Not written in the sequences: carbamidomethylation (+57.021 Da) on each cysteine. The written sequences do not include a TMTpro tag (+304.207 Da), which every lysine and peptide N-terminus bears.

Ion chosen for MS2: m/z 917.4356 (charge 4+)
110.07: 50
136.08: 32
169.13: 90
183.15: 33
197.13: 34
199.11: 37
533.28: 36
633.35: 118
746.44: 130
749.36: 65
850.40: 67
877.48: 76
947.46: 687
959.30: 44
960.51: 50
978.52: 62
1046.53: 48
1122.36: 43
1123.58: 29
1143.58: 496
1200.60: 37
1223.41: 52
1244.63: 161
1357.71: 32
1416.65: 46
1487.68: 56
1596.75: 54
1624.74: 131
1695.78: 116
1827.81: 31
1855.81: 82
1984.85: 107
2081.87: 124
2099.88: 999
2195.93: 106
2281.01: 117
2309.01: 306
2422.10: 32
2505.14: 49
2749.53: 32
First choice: AAADLMTYCDAHACEDPLITPVPTSENPFR 99%
Calculated monoisotopic mass: 3665.7125 Da
Precursor error: +0.2 ppm
Explained intensity: 83%
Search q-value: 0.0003
Precursor neutral mass: 3665.713 Da
Peak annotations: 110.07: imm. H, 136.08: imm. Y, 169.13: int(PV-CO), 197.13: int(PV), 199.11: int(TP), 533.28: y4, 633.35: b4, 746.44: b5, 749.36: y6, 850.40: y7, 877.48: b6, 947.46: y8, 960.51: b7-H2O, 978.52: b7, 1046.53: y9, 1123.58: b8-H2O, 1143.58: y10, 1244.63: y11, 1357.71: y12, 1416.65: b10, 1487.68: b11, 1596.75: a12, 1624.74: b12, 1695.78: b13, 1827.81: a14, 1855.81: b14, 1984.85: b15, 2081.87: b16-H2O, 2099.88: b16

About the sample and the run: Derived from Rattus norvegicus. The sample: material: hippocampus; time: aged (70 weeks old at start); tmt mix: ethanol gavage and water gavage rats; fraction: 2. The proteins had been digested by trypsin. Measured on Q Exactive HF.